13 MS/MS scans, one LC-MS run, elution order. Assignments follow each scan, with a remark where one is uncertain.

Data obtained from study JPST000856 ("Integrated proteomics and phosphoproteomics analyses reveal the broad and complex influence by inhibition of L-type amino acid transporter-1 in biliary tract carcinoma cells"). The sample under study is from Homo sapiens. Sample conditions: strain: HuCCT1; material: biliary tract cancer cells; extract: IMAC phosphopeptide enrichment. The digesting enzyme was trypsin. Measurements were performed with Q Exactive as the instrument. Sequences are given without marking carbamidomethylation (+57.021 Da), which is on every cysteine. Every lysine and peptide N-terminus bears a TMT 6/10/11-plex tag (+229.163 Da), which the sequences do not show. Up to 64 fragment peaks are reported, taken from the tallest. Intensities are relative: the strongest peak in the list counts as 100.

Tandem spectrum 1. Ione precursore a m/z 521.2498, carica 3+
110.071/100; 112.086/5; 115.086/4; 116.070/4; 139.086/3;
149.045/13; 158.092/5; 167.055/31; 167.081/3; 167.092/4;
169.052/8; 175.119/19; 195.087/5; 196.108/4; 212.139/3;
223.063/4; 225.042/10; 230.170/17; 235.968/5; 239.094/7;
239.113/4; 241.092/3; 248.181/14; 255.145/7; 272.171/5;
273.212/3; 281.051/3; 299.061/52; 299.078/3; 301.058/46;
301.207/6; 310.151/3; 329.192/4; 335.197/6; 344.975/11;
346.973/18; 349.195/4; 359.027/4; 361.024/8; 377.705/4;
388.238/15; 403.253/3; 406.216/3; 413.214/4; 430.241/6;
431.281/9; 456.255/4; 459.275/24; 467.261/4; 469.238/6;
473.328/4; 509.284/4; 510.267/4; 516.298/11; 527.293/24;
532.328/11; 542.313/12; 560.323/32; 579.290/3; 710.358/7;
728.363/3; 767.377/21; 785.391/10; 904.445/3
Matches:
1) ASATHGGGS(ph)PPGTR (0.99)
Identified fragments: immonium H 110.071; immonium R-NH3 112.086; y1-NH3 158.092; HG-CO internal 167.092; y1 175.119; HG internal 195.087; intact tag 230.170; TH internal 239.113; y5-H2O²⁺ 255.145; a1 273.212; b1 301.207; ATH internal 310.151; b5²⁺ 349.195; b6²⁺ 377.705; b2 388.238; b7²⁺ 406.216; y4-NH3 413.214; y4 430.241; a3 431.281; b3 459.275; b9-H3PO4²⁺ 469.238; y5-H2O 509.284; y5-NH3 510.267; y5 527.293; a4 532.328; b4-H2O 542.313; b4 560.323; y8-H3PO4 710.358; y9-H3PO4 767.377; y10-H3PO4 904.445

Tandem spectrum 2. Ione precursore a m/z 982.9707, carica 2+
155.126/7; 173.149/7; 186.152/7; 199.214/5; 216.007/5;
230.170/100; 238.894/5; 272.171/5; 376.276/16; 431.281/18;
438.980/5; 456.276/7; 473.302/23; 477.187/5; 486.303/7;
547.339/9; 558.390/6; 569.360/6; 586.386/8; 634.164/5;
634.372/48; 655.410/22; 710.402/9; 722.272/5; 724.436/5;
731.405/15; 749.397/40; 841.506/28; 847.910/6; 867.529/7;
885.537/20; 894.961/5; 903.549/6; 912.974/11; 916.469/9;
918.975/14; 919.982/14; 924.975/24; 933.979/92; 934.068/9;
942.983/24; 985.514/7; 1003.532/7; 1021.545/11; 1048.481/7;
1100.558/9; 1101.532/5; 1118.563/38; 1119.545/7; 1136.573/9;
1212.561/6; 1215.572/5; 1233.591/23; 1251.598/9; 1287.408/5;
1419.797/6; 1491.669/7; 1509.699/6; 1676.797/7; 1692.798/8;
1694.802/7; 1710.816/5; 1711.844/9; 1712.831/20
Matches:
1) SRLS(ph)SSSSN(deam)DSGNK (0.90)
Identified fragments: intact tag 230.170; y1 376.276; b2-NH3 456.276; b2 473.302; y3 547.339; a3 558.390; b3-NH3 569.360; b3 586.386; y4 634.372; b4-H3PO4 655.410; y5 749.397; p-H3PO4²⁺ 933.979; b8-H3PO4 1003.532; b9-H3PO4 1118.563; y10 1212.561; b10-H3PO4 1233.591

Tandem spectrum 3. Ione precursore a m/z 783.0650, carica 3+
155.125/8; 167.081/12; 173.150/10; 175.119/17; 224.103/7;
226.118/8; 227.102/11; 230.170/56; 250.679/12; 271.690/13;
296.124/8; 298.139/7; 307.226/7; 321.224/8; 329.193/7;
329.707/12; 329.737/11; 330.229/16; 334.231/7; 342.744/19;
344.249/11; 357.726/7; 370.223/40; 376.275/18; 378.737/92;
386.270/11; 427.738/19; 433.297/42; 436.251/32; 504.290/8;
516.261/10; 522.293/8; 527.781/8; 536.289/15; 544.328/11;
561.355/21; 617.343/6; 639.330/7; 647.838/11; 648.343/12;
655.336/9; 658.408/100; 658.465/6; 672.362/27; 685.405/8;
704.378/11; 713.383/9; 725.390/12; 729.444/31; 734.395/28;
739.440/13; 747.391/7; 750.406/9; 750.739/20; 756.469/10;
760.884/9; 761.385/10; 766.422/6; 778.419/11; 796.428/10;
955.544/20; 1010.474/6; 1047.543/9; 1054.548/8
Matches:
1) RRVN(deam)DAEPGS(ph)PEAPQGK (0.90)
Identified fragments: PQ internal 226.118; EP internal 227.102; intact tag 230.170; b2²⁺ 271.690; AEP internal 298.139; b3²⁺ 321.224; y4²⁺ 329.707; b4-NH3²⁺ 370.223; y1 376.275; b4²⁺ 378.737; b1 386.270; b5-NH3²⁺ 427.738; y2 433.297; b5²⁺ 436.251; b7-NH3²⁺ 527.781; b7²⁺ 536.289; y3-NH3 544.328; y3 561.355; b10-H3PO4²⁺ 647.838; b10-H3PO4²⁺+i 648.343; y4 658.408; y5 729.444; b4-NH3 739.440; p-H3PO4³⁺ 750.406; p-H3PO4³⁺+i 750.739; b4 756.469; b12-H3PO4²⁺ 760.884; b12-H3PO4²⁺+i 761.385; y7 955.544; b7-NH3 1054.548

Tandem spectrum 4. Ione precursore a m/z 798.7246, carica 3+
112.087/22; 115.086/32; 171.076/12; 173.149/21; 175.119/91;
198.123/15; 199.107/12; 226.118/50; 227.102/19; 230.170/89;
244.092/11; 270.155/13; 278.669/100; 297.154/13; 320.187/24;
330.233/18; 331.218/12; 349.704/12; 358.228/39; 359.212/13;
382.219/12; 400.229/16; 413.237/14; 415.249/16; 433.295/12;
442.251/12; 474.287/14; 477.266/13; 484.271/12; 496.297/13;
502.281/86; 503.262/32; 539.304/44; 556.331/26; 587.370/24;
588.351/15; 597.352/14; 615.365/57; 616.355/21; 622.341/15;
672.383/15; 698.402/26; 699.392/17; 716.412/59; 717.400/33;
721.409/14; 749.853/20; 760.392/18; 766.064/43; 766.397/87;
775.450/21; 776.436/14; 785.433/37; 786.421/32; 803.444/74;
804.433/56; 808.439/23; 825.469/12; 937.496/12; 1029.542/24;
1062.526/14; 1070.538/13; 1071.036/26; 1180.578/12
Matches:
1) QGSITSPQANEQSVT(ph)PQRR at M+1 (0.85)
2) QGSITSPQANEQS(ph)VTPQRR at M+1 (0.10)
Positional isomers that this scan does not fully resolve.
Identified fragments (best match): immonium R-NH3 112.087; y1 175.119; PQ-CO internal 198.123; PQ internal 226.118; intact tag 230.170; NE internal 244.092; y4-NH3²⁺ 270.155; y4²⁺ 278.669; PQA internal 297.154; y5-H3PO4²⁺ 320.187; a1 330.233; y2 331.218; b1 358.228; PQR internal 382.219; y7-H3PO4²⁺ 413.237; b2 415.249; y3-NH3 442.251; a3 474.287; y8-H3PO4²⁺ 477.266; b3-H2O 484.271; b3 502.281; y4-NH3 539.304; y4 556.331; a4 587.370; b4-H2O 597.352; b4 615.365; b5-H2O 698.402; b5-NH3 699.392; b5 716.412; a6 775.450; b6-H2O 785.433; b6-NH3 786.421; b6 803.444; y7-H3PO4 825.469

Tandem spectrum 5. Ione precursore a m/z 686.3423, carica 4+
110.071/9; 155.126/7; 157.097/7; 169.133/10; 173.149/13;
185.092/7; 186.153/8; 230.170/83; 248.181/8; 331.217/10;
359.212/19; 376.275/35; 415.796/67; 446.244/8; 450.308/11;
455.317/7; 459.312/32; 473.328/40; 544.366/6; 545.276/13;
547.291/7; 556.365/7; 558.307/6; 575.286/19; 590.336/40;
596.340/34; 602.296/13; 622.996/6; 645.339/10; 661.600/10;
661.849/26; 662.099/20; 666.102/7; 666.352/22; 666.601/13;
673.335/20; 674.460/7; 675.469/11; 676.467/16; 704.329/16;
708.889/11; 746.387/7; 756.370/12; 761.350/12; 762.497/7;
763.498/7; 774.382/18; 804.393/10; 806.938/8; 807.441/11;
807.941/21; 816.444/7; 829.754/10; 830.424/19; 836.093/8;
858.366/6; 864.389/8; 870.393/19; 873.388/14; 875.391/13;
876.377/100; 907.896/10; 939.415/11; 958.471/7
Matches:
1) ESEEGNPVRGSEEDS(ph)PKK at M+1 (0.50)
2) ESEEGN(deam)PVRGS(ph)EEDSPKK (0.35)
3) ESEEGNPVRGS(ph)EEDSPKK at M+1 (0.15)
Identified fragments (best match): intact tag 230.170; a1 331.217; b1 359.212; y1 376.275; y3²⁺ 415.796; b2 446.244; y4-H3PO4²⁺ 450.308; a3 547.291; b3 575.286; y12³⁺ 622.996; p-H3PO4⁴⁺ 661.600; p-H3PO4⁴⁺+i 661.849; p-H3PO4⁴⁺+2i 662.099; b4 704.329; y9-H3PO4²⁺ 708.889; b5 761.350; b6-NH3 858.366; b6 875.391

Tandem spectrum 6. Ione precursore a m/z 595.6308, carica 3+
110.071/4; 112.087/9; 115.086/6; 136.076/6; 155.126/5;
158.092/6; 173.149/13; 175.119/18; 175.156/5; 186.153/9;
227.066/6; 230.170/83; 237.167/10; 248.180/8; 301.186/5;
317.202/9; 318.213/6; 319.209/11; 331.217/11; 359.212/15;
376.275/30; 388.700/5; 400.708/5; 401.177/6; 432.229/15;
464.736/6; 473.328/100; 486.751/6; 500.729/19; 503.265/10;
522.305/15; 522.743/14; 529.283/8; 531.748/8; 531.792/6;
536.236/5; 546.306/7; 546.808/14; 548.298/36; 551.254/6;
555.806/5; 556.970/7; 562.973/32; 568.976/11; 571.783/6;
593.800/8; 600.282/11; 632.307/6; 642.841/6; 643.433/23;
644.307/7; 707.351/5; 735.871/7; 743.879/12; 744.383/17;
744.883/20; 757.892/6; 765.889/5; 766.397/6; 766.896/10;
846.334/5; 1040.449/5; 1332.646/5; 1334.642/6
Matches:
1) ETS(ph)DREDGLPK (0.60)
2) ET(ph)SDREDGLPK (0.40)
Positional isomers that this scan does not fully resolve.
Identified fragments (best match): immonium R-NH3 112.087; intact tag 230.170; y2²⁺ 237.167; a1 331.217; b1 359.212; y1 376.275; b5-H3PO4²⁺ 400.708; DRE internal 401.177; y2 473.328; y7²⁺ 522.305; b7-H3PO4²⁺ 522.743; b3-H3PO4 529.283; b8-H3PO4²⁺ 551.254; p-H3PO4³⁺ 562.973; y4 643.433; b4-H3PO4 644.307

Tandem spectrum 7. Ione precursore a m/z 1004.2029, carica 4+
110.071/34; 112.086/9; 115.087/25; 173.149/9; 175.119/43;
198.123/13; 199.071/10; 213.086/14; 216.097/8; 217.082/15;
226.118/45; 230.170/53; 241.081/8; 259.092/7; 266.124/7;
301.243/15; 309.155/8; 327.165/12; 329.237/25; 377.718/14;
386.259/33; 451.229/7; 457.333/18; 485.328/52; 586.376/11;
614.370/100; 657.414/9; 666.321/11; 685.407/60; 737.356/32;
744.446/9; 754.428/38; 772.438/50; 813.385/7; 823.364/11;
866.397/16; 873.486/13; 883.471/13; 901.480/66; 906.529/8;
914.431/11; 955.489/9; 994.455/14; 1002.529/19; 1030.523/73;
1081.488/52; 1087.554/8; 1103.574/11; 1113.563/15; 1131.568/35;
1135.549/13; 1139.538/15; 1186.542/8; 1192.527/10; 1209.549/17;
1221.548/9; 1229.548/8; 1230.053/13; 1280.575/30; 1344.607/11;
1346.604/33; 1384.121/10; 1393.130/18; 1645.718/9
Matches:
1) VGVEASEETPQTSSSSARPGT(ph)PSDHQSQEASQFER at M+1 (0.35)
2) VGVEASEETPQTSS(ph)SSARPGTPSDHQSQEASQFER at M+1 (0.15)
3) VGVEASEETPQTS(ph)SSSARPGTPSDHQSQEASQFER at M+1 (0.15)
4) VGVEASEETPQTSSS(ph)SARPGTPSDHQSQEASQFER at M+1 (0.15)
Positional isomers that this scan does not fully resolve.
Identified fragments (best match): immonium H 110.071; immonium R-NH3 112.086; y1 175.119; SE-H2O internal 199.071; QS internal 216.097; SE internal 217.082; y3²⁺ 226.118; intact tag 230.170; EE-H2O internal 241.081; EE internal 259.092; HQ internal 266.124; a1 301.243; TPQ-H2O internal 309.155; TPQ internal 327.165; b1 329.237; b2 386.259; y3 451.229; a3 457.333; b3 485.328; a4 586.376; b4 614.370; a5 657.414; y5 666.321; b5 685.407; y6 737.356; a6 744.446; b6-H2O 754.428; b6 772.438; y14²⁺ 823.364; y7 866.397; a7 873.486; b7-H2O 883.471; b7 901.480; y8 994.455; a8 1002.529; b8 1030.523; y9 1081.488; a9 1103.574; b9-H2O 1113.563; b9 1131.568; b21-H3PO4²⁺ 1135.549; y10-NH3 1192.527; y10 1209.549; y23-H3PO4²⁺ 1229.548; y23-H3PO4²⁺+i 1230.053; y11 1346.604; y14 1645.718

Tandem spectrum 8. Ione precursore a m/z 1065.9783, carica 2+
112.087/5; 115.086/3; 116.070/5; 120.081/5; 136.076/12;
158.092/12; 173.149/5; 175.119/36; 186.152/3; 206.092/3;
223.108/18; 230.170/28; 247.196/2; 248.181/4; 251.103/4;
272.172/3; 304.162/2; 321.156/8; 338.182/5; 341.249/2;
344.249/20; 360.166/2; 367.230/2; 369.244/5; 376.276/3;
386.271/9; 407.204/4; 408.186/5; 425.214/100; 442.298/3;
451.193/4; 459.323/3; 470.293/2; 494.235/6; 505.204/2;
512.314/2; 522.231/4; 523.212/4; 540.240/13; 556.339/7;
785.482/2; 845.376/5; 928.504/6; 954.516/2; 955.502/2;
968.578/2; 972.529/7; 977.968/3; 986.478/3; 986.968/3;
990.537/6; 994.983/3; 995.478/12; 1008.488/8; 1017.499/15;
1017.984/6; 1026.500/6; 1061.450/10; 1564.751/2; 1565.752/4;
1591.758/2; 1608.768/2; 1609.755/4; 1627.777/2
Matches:
1) RTSSTLDS(ph)EGTFN(deam)SYR (0.80)
Identified fragments: immonium R-NH3 112.087; immonium F 120.081; immonium Y 136.076; y1-NH3 158.092; y1 175.119; SY-CO internal 223.108; intact tag 230.170; SY internal 251.103; y2-NH3 321.156; y2 338.182; b1 386.271; y3-H2O 407.204; y3-NH3 408.186; y3 425.214; a2 459.323; b2-NH3 470.293; y4-H2O 522.231; y4-NH3 523.212; y4 540.240; b3-H2O 556.339; y7 845.376; b7-H2O 972.529; b7 990.537; b13-H3PO4 1608.768

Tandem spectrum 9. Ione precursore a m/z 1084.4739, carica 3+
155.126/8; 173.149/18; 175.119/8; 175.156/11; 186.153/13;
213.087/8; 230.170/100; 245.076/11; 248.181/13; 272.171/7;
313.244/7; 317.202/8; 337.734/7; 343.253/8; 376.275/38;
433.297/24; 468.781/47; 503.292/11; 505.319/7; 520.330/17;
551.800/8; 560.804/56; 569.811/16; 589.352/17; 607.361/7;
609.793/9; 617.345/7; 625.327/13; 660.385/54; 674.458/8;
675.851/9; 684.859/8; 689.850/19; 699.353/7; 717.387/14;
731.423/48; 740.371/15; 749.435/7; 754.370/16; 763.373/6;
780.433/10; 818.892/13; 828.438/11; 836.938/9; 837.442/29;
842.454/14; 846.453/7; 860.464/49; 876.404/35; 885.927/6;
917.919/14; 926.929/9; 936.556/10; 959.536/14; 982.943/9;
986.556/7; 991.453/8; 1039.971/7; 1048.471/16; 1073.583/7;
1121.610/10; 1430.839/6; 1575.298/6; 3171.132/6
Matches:
1) SKFDS(ph)DEEEEDTENVEAAS(ph)SGK at M+1 (0.98)
Identified fragments: intact tag 230.170; DE internal 245.076; b1 317.202; b2²⁺ 337.734; y1 376.275; y2 433.297; b4²⁺ 468.781; b5-H3PO4²⁺ 503.292; y3 520.330; b6-H3PO4²⁺ 560.804; y4-H3PO4 589.352; b6²⁺ 609.793; b7-H3PO4²⁺ 625.327; y5-H3PO4 660.385; b2 674.458; b8-H3PO4²⁺ 689.850; y6-H3PO4 731.423; b9-H3PO4²⁺ 754.370; b10-H3PO4²⁺ 818.892; y7-H3PO4 860.464; b11-H3PO4²⁺ 876.404; b12-H3PO4²⁺ 926.929; b4 936.556; y8-H3PO4 959.536; b13-H3PO4²⁺ 991.453; b14-H3PO4²⁺ 1048.471; y9-H3PO4 1073.583

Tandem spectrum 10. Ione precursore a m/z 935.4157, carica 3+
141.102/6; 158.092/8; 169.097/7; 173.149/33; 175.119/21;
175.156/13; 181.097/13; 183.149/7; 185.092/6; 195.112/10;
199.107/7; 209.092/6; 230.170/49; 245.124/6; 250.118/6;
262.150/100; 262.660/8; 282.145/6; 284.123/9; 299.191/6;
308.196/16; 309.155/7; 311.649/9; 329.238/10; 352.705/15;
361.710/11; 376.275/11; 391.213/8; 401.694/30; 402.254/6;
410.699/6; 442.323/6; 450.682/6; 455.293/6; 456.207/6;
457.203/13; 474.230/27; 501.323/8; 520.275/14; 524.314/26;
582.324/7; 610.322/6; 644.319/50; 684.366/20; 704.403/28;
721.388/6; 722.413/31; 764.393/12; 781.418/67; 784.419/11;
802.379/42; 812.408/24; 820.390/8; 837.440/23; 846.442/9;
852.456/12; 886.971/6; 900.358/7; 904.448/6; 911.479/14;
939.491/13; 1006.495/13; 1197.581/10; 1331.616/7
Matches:
1) S(ph)RS(ph)PTPPSS(ph)AGLGSNSAPPIPDSR (0.35)
2) S(ph)RS(ph)PTPPS(ph)SAGLGSNSAPPIPDSR (0.30)
3) S(ph)RS(ph)PT(ph)PPSSAGLGSNSAPPIPDSR (0.15)
Positional isomers that this scan does not fully resolve.
Identified fragments (best match): y1-NH3 158.092; y1 175.119; intact tag 230.170; y2-NH3 245.124; y2 262.150; PPS internal 282.145; PPI internal 308.196; b3-H3PO4²⁺ 311.649; y7²⁺ 391.213; b5-H3PO4²⁺ 410.699; b5-H2O²⁺ 450.682; b2-H3PO4 455.293; y4-NH3 457.203; y4 474.230; PPIPD internal 520.275; y6 684.366; y7-NH3 764.393; y7 781.418; b5-H3PO4 820.390; y8 852.456; b5-H2O 900.358; y9 939.491; y12 1197.581

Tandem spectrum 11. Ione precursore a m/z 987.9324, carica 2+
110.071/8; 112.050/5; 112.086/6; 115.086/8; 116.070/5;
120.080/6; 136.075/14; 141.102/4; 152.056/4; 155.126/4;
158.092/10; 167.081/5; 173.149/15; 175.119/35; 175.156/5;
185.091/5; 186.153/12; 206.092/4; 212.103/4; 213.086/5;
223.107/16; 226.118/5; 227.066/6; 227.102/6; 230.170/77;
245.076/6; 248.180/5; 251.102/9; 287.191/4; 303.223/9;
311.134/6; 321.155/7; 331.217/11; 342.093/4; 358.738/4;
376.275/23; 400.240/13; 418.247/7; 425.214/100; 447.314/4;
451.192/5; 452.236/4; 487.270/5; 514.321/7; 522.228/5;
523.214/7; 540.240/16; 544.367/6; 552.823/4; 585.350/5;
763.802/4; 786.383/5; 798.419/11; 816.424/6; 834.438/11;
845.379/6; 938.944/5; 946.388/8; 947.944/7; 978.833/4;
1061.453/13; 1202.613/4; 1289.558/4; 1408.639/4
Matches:
1) TSSTLDS(ph)EGTFN(deam)SYR (0.65)
Identified fragments: immonium R-NH3 112.086; immonium F 120.080; immonium Y 136.075; y1-NH3 158.092; y1 175.119; SY-CO internal 223.107; intact tag 230.170; SY internal 251.102; a1 303.223; y2-NH3 321.155; b1 331.217; b2-H2O 400.240; b2 418.247; y3 425.214; b3-H2O 487.270; y4-H2O 522.228; y4-NH3 523.214; y4 540.240; b6-H2O 816.424; b6 834.438; y7 845.379; p-H3PO4²⁺ 938.944

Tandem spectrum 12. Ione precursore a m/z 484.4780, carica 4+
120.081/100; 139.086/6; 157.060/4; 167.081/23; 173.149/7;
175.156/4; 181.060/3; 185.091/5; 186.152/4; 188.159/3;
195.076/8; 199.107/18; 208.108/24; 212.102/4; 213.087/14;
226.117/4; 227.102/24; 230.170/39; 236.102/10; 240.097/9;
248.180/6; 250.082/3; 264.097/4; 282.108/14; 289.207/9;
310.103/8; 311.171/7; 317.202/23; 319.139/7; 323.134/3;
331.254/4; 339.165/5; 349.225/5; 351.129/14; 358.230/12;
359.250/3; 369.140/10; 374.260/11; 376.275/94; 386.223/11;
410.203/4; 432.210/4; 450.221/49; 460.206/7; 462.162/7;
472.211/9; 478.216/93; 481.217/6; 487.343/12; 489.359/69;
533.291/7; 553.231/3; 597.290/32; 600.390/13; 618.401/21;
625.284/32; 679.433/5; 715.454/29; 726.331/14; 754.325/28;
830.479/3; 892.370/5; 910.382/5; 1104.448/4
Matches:
1) SCFESS(ph)PDPELK at M+1 (0.60)
2) SCFES(ph)SPDPELK at M+1 (0.30)
Positional isomers that this scan does not fully resolve.
Identified fragments (best match): immonium F 120.081; intact tag 230.170; a1 289.207; b1 317.202; y4-H2O²⁺ 349.225; y4²⁺ 358.230; y1-NH3 359.250; y1 376.275; y2 489.359; y3-H2O 600.390; y3 618.401; y4 715.454; y5 830.479

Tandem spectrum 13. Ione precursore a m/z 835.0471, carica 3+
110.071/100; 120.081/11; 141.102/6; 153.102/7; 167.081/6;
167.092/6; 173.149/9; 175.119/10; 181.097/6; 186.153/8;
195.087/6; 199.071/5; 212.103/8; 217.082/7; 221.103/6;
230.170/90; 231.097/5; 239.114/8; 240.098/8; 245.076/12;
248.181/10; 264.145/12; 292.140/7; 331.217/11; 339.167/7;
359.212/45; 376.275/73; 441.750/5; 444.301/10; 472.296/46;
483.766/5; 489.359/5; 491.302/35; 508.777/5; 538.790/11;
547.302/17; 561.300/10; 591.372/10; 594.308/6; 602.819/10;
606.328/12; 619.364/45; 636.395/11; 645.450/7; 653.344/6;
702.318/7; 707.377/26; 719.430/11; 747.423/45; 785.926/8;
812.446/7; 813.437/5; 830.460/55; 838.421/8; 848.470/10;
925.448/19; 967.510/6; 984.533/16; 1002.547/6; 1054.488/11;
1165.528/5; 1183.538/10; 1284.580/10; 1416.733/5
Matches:
1) ELFQTPGHT(ph)EESMTDDK (0.60)
2) ELFQT(ph)PGHTEESMTDDK (0.40)
Positional isomers that this scan does not fully resolve.
Identified fragments (best match): immonium H 110.071; immonium F 120.081; GH-CO internal 167.092; GH internal 195.087; ES-H2O internal 199.071; ES internal 217.082; intact tag 230.170; PGH internal 292.140; a1 331.217; b1 359.212; y1 376.275; a2 444.301; b2 472.296; y2 491.302; b8-H2O²⁺ 561.300; a3 591.372; y3 606.328; b3 619.364; y10-H3PO4²⁺ 702.318; y4 707.377; a4 719.430; b4 747.423; b5-H2O 830.460; y5 838.421; b5 848.470; y6 925.448; b7-H2O 984.533; b7 1002.547; y7 1054.488; y8-H2O 1165.528; y8 1183.538